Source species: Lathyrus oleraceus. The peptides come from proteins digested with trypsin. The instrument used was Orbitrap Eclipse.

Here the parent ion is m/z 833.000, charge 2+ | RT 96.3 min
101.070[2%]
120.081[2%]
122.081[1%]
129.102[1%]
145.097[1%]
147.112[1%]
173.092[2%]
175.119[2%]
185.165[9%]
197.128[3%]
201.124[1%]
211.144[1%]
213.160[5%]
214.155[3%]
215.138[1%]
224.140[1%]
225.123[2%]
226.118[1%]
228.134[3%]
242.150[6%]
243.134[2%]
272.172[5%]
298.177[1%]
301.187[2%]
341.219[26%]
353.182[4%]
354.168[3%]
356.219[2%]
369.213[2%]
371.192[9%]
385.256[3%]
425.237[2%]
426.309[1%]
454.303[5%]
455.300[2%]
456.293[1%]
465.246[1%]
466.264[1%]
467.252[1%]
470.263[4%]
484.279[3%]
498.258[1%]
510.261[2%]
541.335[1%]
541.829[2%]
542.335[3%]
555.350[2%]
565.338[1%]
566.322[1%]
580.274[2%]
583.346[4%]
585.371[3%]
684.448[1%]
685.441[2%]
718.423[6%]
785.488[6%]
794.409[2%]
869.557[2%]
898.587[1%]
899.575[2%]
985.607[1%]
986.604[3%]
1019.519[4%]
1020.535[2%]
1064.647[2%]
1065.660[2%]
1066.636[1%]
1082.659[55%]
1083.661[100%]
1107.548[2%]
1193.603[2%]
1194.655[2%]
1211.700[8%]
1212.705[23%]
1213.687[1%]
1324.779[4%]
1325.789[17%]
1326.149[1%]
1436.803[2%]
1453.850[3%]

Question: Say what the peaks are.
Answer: y1 +R (175.119), y2 +P (272.172), y3 +L (385.256), y5 +SI (585.371), y6 +V (684.448), y7 +T (785.488), y9 +SL (985.607), y10 +P (1082.659), y10²⁺ (541.829), y11 +E (1211.700), y12 +L (1324.779), b2 +LV (213.160), b3 +Q (341.219), b4 +L (454.303), b5 +E (583.346), y10-H2O (1064.647), b5-H2O (565.338), b5-NH3 (566.322), a2 (185.165), a4 (426.309), a5 (555.350), internal PSL (298.177), internal QLE-H2O (353.182), internal QLE (371.192), internal VQLE (470.263), Imm-Q (101.070)

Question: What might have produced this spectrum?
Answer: {"LVQLEPSLTVSILPR": "high, 99%"}

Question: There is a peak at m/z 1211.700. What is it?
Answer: m/z 1211.700 is identified as y11, representing the last 11 residues (EPSLTVSILPR), charge 1+.

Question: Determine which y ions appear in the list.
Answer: y1, y2, y3, y5, y6, y7, y9, y10, y11 and y12.